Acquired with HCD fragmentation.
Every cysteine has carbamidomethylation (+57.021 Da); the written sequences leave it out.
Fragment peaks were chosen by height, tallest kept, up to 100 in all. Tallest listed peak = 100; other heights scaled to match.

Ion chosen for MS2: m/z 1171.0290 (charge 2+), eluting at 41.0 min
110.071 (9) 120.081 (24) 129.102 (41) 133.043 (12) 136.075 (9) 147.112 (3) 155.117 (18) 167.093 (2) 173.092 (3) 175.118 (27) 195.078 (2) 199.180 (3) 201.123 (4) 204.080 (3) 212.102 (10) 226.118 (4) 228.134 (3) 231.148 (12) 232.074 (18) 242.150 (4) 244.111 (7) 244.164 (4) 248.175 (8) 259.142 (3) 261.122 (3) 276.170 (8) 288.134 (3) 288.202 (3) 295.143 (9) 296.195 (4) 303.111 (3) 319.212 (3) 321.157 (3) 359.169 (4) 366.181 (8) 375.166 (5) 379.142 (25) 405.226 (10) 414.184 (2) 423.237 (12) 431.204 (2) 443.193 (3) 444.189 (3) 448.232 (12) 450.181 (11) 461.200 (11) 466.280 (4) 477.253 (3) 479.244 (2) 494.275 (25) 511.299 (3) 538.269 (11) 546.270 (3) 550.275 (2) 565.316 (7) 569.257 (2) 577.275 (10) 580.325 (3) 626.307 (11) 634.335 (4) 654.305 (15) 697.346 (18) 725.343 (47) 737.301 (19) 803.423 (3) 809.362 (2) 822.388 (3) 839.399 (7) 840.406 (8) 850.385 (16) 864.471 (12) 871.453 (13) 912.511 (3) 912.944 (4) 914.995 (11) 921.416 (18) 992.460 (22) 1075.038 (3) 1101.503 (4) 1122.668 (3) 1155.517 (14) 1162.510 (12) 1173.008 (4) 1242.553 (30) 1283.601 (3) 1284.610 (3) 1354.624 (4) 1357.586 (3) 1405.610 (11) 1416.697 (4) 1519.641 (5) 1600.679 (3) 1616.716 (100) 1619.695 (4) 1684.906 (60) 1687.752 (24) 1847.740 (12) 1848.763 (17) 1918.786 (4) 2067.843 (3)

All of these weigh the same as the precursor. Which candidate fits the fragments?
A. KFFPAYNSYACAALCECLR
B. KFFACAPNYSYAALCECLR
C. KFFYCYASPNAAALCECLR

Option B.

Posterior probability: 99%
Peak assignments: imm. F = 120.08; imm. C(cam) = 133.04; imm. Y = 136.08; y1 = 175.12; internal AC-CO = 204.08; internal PN = 212.10; internal AC = 232.07; a2 = 248.18; b2-NH3 = 259.14; b2 = 276.17; y2 = 288.20; internal FF = 295.14; internal ACA = 303.11; internal FFA = 366.18; internal PNY = 375.17; internal FAC = 379.14; b3-H2O = 405.23; b3 = 423.24; y3-NH3 = 431.20; y3 = 448.23; internal FACA = 450.18; a4 = 466.28; b4-NH3 = 477.25; b4 = 494.28; y9-H2O(2+) = 569.26; y4 = 577.28; a5 = 626.31; b5 = 654.31; a6 = 697.35; b6 = 725.34; y5 = 737.30; b7 = 822.39; y6 = 850.39; y7 = 921.42; y8 = 992.46; y9 = 1155.52; precursor-NH3(2+) = 1162.51; y10 = 1242.55; y11 = 1405.61; y12 = 1519.64; y13 = 1616.72; y14 = 1687.75